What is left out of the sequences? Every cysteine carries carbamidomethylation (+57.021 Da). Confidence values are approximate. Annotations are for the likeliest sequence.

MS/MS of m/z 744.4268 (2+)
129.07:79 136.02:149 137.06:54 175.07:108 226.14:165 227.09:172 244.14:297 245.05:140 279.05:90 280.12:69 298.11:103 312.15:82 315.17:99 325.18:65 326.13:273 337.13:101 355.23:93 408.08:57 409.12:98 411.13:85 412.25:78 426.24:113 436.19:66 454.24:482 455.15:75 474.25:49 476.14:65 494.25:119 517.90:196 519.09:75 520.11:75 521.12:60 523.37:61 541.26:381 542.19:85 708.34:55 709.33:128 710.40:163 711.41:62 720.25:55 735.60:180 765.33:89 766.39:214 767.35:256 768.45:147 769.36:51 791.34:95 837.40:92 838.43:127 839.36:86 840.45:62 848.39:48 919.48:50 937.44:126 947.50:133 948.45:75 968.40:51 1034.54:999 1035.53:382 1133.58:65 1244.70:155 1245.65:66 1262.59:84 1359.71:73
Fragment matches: 129.07 y1-H2O, 226.14 b2, 227.09 y2-NH3, 244.14 y2, 298.11 y3-NH3, 315.17 y3, 337.13 b3-H2O, 355.23 b3, 426.24 a4 or y4-H2O, 436.19 b4-H2O, 454.24 b4, 455.15 b4 isotope, 474.25 b9++, 517.90 y10++, 541.26 y5, 542.19 y5 isotope, 735.60 parent-H2O++, 848.39 b8, 919.48 y9-H2O, 937.44 y9, 947.50 b9, 948.45 b9 isotope, 1034.54 y10, 1035.53 y10 isotope, 1133.58 y11, 1244.70 b12, 1262.59 y12, 1359.71 y13
Best hit: KPEVPPVTVPEAPK, probability 99%
PTMs: none | Molecular formula: C69H114N16O20 | Calculated monoisotopic mass: 1486.8395 Da | Explained intensity: 58% | Bond coverage: 9 of 13 | Organism: Homo sapiens

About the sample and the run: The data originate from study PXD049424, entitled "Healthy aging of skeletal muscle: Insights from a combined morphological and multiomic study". Sample from Homo sapiens. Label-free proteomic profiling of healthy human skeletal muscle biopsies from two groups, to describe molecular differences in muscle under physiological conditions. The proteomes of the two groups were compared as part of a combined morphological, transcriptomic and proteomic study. Cryosections lysed in SDS buffer with sonication, reduced (TCEP), alkylated (IAA), S-Trap trypsin digestion; nano-LC C18 120 min gradient, DIA acquisition on Orbitrap with iRT standards; MaxQuant library-based LFQ. Sample conditions: material: skeletal muscle biopsy; clinical group: healthy (no neuromuscular disorder); extract: whole tissue protein lysate, tryptic digest. Protein cleavage by trypsin. The spectra come from Orbitrap Fusion Lumos, and fragmentation was by HCD. Expect fragment mass errors of up to 0.5 m/z.